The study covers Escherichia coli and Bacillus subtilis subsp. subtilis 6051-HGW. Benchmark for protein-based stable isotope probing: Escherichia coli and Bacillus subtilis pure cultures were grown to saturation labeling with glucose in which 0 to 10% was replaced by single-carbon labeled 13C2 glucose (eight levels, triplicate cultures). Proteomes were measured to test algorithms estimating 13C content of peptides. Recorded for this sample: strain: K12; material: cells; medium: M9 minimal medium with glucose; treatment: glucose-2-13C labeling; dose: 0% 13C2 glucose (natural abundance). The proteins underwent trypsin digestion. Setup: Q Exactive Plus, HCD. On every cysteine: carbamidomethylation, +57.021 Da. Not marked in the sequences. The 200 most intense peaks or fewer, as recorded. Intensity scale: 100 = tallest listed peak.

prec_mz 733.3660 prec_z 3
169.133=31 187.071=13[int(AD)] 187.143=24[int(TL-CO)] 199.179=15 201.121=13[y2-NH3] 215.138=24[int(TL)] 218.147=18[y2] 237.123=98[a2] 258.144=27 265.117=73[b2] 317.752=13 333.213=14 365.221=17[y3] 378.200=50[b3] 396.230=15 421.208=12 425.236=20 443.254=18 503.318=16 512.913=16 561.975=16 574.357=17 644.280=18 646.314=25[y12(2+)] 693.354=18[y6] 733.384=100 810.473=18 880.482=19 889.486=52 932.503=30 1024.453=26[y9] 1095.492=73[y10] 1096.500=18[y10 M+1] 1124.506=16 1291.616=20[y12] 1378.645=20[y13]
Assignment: TYLVTLESPVADDTAEQFAK
Estimated probability: 0.90
Modifications: none
Share of listed intensity explained: 52%
Source protein: Ribosomal small subunit pseudouridine synthase A (rsuA, P0AA45)
Protein positions: 131-150
Species: Escherichia coli
Stretches of unproven order: T1-Y2, V4-E7, P9-V10, D12-T14, A15-Q17, A19-K20